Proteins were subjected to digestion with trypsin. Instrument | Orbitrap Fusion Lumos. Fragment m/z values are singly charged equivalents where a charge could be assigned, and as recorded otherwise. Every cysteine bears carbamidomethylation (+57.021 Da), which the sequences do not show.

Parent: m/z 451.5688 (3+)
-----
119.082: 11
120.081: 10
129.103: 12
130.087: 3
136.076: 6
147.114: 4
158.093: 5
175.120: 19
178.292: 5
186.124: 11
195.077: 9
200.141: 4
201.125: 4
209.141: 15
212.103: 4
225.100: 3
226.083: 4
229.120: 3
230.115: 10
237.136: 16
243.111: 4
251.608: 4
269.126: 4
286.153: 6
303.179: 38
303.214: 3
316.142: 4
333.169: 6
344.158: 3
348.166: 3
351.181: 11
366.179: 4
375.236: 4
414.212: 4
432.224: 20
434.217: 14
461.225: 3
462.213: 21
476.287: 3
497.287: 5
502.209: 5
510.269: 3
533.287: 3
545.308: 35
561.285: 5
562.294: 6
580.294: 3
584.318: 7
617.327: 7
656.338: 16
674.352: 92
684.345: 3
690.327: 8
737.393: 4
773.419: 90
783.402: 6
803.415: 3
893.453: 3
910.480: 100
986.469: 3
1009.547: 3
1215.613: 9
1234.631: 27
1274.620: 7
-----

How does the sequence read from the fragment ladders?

The precursor sits at m/z 451.5688 with charge 3+, so the neutral mass is 1351.685 Da.

In the y series, reading runs from the C-terminus and begins at water plus a proton (19.018):
y1 175.120: +156.102 = R
y2 303.179: +128.059 = Q
y3 432.224: +129.045 = E
y4 545.308: +113.084 = L/I
y5 674.352: +129.044 = E
y6 773.419: +99.067 = V
y7 910.480: +137.061 = H
y8 1009.547: +99.067 = V
Gap between the last y ion and the whole peptide (MH+): 343.14 = a stretch that the mass alone does not identify

b series, N-terminal end first, starting from the mass of a proton (1.007):
b2 230.115: +229.108 = tentatively Q + T, order unknown
b3 344.158: +114.043 = N

Result: <gap 229.108>NVHVELEQR, incomplete where a mass is shown. L stands for leucine or isoleucine, which have the same mass.

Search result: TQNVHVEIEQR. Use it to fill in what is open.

TQ accounts for the 229.108 gap (calc. 229.106).
Calculated mass 1351.684 Da; observed 1351.685 Da.

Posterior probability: 99%
What each peak is: 158.093 = y1-NH3; 175.120 = y1; 201.125 = int. VE-CO; 209.141 = int. VH-CO; 212.103 = b2-H2O; 229.120 = int. VE; 230.115 = b2; 237.136 = int. VH; 243.111 = int. QN; 286.153 = y2-NH3; 303.179 = y2; 344.158 = b3; 348.166 = int. HVE-H2O; 351.181 = int. NVH; 366.179 = int. HVE; 414.212 = y3-H2O; 432.224 = y3; 545.308 = y4; 562.294 = y9^2; 617.327 = y10-H2O^2; 656.338 = y5-H2O; 674.352 = y5; 773.419 = y6; 893.453 = y7-NH3; 910.480 = y7; 1009.547 = y8; 1234.631 = y10-NH3